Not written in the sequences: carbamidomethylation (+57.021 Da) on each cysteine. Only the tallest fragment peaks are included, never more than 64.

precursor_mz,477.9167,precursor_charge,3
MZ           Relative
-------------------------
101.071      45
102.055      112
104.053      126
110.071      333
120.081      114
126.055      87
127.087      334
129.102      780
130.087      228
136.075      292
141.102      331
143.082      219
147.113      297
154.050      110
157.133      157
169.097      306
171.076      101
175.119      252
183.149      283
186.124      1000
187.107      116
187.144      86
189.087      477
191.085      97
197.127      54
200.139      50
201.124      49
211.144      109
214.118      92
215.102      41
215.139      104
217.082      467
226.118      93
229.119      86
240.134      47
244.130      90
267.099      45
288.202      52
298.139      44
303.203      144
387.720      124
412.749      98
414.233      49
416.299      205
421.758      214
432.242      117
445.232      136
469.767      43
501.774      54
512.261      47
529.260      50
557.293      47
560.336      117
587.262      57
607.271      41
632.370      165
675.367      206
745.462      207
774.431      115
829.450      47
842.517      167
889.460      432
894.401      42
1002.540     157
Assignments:
102.055,immonium E
129.102,y(1)-H2O
130.087,y(1)-NH3
147.113,y(1)
186.124,a(2)
214.118,b(2)
303.203,y(3)
387.720,y(7)++
414.233,y(4)-H2O
432.242,y(4)
445.232,y(8)++
501.774,y(9)++
557.293,y(10)-H2O++
560.336,y(5)
675.367,y(6)
774.431,y(7)
889.460,y(8)
1002.540,y(9)
Peptide call: NVSEIDVDKEGVK
Certainty: almost certain
Runners-up: none
Modified residues: none; Chemical formula: C60H102N16O24; Calculated mass: 1430.7253 Da; Mass error: +2.1 ppm; Share of listed intensity explained: 39%; Backbone bonds with an ion: 9 of 12; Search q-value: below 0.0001; Source protein: EF-hand domain-containing protein (DPMN_123039, A0A9D4GTP7); Taxon: Dreissena polymorpha; Precursor neutral mass: 1430.728 Da; Order taken from the database: N1-V2, S3-E4, G11-V12

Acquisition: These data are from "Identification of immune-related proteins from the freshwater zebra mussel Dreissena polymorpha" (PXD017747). Sample origin: Dreissena polymorpha. The protease here was trypsin. Note that the instrument was Q Exactive HF.